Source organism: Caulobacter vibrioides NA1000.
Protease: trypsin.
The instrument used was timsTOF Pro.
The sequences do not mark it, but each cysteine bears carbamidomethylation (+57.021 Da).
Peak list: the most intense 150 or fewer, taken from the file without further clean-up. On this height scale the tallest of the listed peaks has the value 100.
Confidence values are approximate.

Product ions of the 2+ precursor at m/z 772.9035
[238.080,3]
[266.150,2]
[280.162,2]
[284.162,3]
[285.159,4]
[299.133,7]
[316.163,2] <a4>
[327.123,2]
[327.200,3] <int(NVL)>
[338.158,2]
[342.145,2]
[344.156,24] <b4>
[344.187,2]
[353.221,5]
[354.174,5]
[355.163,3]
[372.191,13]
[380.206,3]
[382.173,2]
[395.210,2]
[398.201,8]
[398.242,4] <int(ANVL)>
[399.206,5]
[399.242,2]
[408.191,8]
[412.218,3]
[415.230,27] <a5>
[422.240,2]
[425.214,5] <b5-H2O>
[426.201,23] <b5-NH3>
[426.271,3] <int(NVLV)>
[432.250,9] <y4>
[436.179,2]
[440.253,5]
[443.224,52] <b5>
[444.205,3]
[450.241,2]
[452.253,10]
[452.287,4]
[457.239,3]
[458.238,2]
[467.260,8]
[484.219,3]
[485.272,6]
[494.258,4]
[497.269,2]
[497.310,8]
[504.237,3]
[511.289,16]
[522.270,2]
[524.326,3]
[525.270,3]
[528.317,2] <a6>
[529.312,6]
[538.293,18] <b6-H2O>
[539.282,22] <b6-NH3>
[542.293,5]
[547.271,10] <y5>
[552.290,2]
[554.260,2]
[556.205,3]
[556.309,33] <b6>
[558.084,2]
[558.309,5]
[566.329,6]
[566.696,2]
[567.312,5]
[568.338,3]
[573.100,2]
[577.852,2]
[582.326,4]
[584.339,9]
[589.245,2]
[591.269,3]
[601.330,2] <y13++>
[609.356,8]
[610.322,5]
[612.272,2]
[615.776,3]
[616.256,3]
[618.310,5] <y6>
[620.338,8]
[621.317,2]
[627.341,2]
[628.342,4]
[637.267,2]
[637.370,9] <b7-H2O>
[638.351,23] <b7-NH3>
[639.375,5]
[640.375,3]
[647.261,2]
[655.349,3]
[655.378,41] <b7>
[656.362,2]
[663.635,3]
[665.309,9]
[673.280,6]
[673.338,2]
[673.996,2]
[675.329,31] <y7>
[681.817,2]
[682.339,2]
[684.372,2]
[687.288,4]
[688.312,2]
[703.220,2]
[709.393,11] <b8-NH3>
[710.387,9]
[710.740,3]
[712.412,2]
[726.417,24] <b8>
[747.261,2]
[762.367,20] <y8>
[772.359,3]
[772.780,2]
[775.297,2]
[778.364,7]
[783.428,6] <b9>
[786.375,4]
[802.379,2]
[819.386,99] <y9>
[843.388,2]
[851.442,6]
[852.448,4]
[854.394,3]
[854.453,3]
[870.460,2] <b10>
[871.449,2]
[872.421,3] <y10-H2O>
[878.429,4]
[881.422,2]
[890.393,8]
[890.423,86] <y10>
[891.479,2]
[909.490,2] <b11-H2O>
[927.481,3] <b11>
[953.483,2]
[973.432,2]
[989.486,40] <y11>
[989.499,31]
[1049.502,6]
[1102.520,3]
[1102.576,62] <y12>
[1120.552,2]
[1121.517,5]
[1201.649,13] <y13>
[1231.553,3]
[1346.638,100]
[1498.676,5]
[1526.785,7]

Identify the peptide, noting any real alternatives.
#1 ASANVLVAGSGADDIGK | confident, 99%